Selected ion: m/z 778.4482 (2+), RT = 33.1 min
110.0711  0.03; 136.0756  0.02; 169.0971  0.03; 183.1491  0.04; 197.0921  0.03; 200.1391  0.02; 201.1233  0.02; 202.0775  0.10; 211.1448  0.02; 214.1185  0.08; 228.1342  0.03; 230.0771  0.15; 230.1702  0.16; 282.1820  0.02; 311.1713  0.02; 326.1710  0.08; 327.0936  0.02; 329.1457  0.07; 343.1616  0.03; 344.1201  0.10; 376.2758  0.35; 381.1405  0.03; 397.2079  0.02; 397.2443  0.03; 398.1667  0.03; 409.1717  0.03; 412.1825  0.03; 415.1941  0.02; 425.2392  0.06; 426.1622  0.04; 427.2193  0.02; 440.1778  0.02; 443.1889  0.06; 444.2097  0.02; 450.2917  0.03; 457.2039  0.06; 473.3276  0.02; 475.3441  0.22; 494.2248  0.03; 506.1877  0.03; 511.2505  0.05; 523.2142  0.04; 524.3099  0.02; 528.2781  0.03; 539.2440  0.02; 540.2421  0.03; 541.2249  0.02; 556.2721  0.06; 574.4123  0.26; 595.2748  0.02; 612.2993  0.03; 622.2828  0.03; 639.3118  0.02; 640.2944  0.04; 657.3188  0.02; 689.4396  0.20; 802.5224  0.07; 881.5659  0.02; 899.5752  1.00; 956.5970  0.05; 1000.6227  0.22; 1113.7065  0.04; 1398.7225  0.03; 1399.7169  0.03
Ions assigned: 376.2758 (y(1)); 475.3441 (y(2)); 574.4123 (y(3)); 689.4396 (y(4)); 802.5224 (y(5)); 899.5752 (y(6)); 450.2917 (y(6)²⁺); 1000.6227 (y(7)); 1113.7065 (y(8)); 214.1185 (b(2)); 329.1457 (b(3)); 443.1889 (b(4)); 556.2721 (b(5)); 657.3188 (b(6)); 881.5659 (y(6)-H2O); 197.0921 (b(2)-NH3); 426.1622 (b(4)-NH3); 539.2440 (b(5)-NH3); 639.3118 (b(6)-H2O); 640.2944 (b(6)-NH3); 415.1941 (a(4)); 528.2781 (a(5)); 183.1491 (PL-CO internal); 200.1391 (NL-CO internal); 211.1448 (PL internal); 228.1342 (NL internal); 230.0771 (ND internal); 326.1710 (PLD internal); 343.1616 (DNL internal); 344.1201 (NDN internal); 425.2392 (PLDV internal); 427.2193 (TPLD internal); 444.2097 (DNLT internal); 457.2039 (NDNL internal); 524.3099 (PLDVV internal); 230.1702 (whole tag)
Best candidate: VNDNLTPLDVVK(+229.16) (99%)
Mods: a TMT 6/10/11-plex tag on K12
Elemental formula: C66[13C]4H119N16[15N]O22
Precursor mass error: -0.1 ppm
Cleavages seen: 10 of 11
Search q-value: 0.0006
Measured neutral mass: 1554.882 Da
Order not shown by the fragments: V1-N2

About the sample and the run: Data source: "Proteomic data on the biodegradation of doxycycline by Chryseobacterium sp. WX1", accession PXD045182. In terms of species, the sample is from Chryseobacterium sp. P567. Sample conditions: strain: WX1; material: cells; time: 24 h; medium: doxycycline degradation medium. The peptides come from proteins digested with trypsin. Note that the data were acquired on Orbitrap Exploris 480 with HCD fragmentation.